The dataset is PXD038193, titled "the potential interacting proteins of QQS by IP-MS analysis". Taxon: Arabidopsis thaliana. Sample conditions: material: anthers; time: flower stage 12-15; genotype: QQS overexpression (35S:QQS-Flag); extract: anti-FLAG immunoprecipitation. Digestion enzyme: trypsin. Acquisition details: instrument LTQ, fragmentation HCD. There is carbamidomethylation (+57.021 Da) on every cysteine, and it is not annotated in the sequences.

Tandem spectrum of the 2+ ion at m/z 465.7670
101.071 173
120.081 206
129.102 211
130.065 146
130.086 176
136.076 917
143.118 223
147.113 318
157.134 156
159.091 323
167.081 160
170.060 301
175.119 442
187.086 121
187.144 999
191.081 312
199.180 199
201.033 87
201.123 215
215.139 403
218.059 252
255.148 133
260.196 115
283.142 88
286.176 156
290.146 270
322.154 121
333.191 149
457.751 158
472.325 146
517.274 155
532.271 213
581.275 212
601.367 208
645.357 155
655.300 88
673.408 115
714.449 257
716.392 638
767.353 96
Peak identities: {"y1": 175.119, "y2": 290.146, "y4": 532.271, "y5": 645.357, "y6": 716.392, "b2": 215.139, "b3": 286.176, "a2": 187.144}
Best candidate: TLAILEDR (very high)
Formula: C40H71N11O14 | Calculated monoisotopic mass: 929.5182 Da | Precursor mass error: +1.3 ppm | Explained intensity: 33% | Backbone bonds with an ion: 5 of 7 | Taxon: Arabidopsis thaliana | Precursor neutral mass: 929.519 Da